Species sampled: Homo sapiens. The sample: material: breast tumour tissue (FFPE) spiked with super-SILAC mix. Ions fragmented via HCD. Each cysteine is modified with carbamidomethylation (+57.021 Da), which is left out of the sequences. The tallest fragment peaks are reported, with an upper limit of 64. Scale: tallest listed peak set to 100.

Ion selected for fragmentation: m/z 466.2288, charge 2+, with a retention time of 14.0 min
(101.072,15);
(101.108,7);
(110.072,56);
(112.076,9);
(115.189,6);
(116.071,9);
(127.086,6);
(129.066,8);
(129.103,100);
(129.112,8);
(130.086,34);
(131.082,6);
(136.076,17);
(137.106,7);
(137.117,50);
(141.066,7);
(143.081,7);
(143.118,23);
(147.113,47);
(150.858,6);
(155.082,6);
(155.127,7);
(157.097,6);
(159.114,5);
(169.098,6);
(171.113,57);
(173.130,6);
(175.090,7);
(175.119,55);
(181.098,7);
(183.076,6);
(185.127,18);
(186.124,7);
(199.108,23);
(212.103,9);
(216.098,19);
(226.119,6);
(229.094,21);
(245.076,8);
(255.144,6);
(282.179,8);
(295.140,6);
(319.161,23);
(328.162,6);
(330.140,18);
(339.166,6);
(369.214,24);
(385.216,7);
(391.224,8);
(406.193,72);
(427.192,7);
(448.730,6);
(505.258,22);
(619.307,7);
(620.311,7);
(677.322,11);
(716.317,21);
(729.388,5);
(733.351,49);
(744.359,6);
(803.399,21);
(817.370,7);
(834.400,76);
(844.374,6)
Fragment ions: 147.113 y1; 319.161 y3; 406.193 y4; 505.258 y5; 619.307 y6; 733.351 y7; 834.400 y8; 199.108 b2; 427.192 b4; 129.103 y1-H2O; 130.086 y1-NH3; 716.317 y7-NH3; 817.370 y8-NH3; 181.098 b2-H2O; 295.140 b3-H2O; 171.113 a2; 328.162 int NNV; 330.140 int TNN; 101.108 imm K
Proposed peptides: {"PTNNVSGDK": "99%"}
Modified residues: none | Elemental formula: C37H62N12O16 | Calculated monoisotopic mass: 930.4407 Da | Intensity explained: 52% | Organism: Homo sapiens | Stretches of unproven order: G7-D8